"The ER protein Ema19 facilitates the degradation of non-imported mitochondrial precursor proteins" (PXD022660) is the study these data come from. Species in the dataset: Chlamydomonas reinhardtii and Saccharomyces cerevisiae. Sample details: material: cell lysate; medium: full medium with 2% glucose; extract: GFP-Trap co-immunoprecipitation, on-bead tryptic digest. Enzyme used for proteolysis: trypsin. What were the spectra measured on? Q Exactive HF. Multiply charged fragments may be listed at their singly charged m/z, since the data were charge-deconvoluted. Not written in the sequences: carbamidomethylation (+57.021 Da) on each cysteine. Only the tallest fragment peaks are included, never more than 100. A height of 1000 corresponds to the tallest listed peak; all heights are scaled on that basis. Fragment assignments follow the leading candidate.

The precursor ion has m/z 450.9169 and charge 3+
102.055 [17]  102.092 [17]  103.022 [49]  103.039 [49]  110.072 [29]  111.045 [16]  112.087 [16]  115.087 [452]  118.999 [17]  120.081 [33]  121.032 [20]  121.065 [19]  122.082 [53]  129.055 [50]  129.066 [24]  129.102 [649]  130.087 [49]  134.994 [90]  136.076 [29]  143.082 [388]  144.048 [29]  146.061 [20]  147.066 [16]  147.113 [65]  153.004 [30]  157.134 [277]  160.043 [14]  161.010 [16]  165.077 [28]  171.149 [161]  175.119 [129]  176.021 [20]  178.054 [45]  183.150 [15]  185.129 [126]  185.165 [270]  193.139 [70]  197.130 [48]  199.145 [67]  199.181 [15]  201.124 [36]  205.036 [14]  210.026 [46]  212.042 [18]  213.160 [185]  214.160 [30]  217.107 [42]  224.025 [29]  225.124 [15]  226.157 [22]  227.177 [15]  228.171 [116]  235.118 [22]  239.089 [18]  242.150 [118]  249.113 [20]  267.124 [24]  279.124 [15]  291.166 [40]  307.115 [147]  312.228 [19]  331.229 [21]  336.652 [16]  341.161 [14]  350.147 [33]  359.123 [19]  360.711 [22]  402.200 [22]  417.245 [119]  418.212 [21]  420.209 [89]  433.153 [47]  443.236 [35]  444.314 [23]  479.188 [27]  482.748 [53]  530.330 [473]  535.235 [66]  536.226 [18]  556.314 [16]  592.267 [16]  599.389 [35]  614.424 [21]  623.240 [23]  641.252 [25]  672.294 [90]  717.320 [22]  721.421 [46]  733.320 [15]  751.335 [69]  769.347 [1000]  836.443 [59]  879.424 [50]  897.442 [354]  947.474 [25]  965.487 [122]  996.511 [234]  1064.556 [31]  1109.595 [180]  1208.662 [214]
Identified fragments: 147.113 [y1 +K], 291.166 [y3 +GS], 420.209 [y4 +E], 535.235 [y5 +D], 672.294 [y6 +H], 336.652 [y6++], 769.347 [y7 +P], 897.442 [y8 +K], 996.511 [y9 +V], 1109.595 [y10 +I], 1208.662 [y11 +V], 143.082 [b1 +[Carbamyl]-V], 242.150 [b2 +V], 129.102 [y1-H2O], 130.087 [y1-NH3], 402.200 [y4-H2O], 751.335 [y7-H2O], 879.424 [y8-H2O], 115.087 [a1], 185.165 [int(VI-CO)], 213.160 [int(VI)], 226.157 [int(KP)], 228.171 [int(VK)], 235.118 [int(PH)], 312.228 [int(VIV)], 350.147 [int(PHD)], 479.188 [int(PHDE)], 623.240 [int(PHDEGS)], 102.055 [imm E], 110.072 [imm H]
Peptide call: [Carbamyl]-VVIVKPHDEGSK - 0.85
Mods: carbamylation on the N-terminus
Molecular formula: C59H99N17O19
Calculated monoisotopic mass: 1349.7303 Da
Explained intensity: 59%
Order not shown by the fragments: G10-S11